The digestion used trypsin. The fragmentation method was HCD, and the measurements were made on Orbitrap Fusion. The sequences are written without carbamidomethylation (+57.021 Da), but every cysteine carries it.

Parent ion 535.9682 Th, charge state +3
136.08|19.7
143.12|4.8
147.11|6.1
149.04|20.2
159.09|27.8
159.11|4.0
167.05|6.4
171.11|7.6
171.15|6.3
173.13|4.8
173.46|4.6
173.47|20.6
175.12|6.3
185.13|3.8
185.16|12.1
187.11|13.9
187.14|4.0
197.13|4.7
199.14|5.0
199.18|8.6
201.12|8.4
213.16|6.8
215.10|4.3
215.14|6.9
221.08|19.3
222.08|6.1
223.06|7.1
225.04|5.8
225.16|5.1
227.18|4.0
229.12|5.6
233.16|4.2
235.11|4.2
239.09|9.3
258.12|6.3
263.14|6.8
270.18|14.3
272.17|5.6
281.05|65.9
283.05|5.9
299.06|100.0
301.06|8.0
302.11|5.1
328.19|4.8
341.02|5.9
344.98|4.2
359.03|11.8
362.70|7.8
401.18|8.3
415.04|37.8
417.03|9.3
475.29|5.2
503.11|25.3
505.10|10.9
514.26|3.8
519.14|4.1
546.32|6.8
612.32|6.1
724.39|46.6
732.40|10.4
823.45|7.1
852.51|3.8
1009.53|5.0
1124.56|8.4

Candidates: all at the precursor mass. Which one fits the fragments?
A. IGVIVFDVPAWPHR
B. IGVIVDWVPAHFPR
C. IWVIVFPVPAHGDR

B, peptide IGVIVDWVPAHFPR. Per candidate, the matched b and y ions number 5 for A, 10 for B and 1 for C.

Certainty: high, 99%
Identified fragments:
143.12 → a2+
159.09 → imm(W)
171.11 → b2+
175.12 → y1+
270.18 → b3+
272.17 → y2+
362.70 → y6++
612.32 → y10++
724.39 → y6+
823.45 → y7+
1009.53 → y8+
1124.56 → y9+